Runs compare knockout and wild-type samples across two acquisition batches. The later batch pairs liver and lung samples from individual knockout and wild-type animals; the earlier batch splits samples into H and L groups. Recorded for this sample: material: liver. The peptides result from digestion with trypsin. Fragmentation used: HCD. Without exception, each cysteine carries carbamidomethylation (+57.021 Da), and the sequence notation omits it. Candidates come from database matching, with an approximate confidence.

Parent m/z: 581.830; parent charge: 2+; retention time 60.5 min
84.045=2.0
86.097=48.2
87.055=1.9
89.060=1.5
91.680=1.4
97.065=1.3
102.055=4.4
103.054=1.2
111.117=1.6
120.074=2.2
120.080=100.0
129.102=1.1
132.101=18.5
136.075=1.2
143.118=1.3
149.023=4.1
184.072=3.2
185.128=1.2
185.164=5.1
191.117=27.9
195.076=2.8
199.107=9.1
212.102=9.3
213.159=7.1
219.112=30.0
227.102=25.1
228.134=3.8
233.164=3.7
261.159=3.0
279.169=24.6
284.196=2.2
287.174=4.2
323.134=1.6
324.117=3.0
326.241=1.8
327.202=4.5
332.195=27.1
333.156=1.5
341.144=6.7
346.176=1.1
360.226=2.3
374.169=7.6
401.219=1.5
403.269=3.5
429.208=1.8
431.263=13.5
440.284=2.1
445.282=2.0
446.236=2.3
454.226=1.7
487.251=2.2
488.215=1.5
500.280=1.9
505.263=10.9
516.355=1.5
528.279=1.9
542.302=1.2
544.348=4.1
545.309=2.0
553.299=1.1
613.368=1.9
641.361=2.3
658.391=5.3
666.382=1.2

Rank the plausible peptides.
AFIVLNPEFL
Match confidence: 99%
Close rivals: none

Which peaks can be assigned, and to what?
132.101	y1
279.169	y2
505.263	y4
219.112	b2
332.195	b3
431.263	b4
544.348	b5
658.391	b6
261.159	y2-H2O
487.251	y4-H2O
641.361	b6-NH3
191.117	a2
403.269	a4
516.355	a5
185.164	int. IV-CO
199.107	int. PE-CO
212.102	int. NP
213.159	int. IV
227.102	int. PE
228.134	int. LN
323.134	int. NPE-H2O
326.241	int. IVL
327.202	int. VLN
341.144	int. NPE
360.226	int. FIV
374.169	int. PEF
440.284	int. IVLN
454.226	int. LNPE
488.215	int. NPEF
84.045	imm(E-H2O)
86.097	imm(L/I)
87.055	imm(N)
102.055	imm(E)
120.080	imm(F)

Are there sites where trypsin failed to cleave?
None were missed.

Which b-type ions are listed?
b2, b3, b4, b5 and b6.

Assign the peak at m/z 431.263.
m/z 431.263, ion b4, the first 4 residues (AFIV), charge 1+.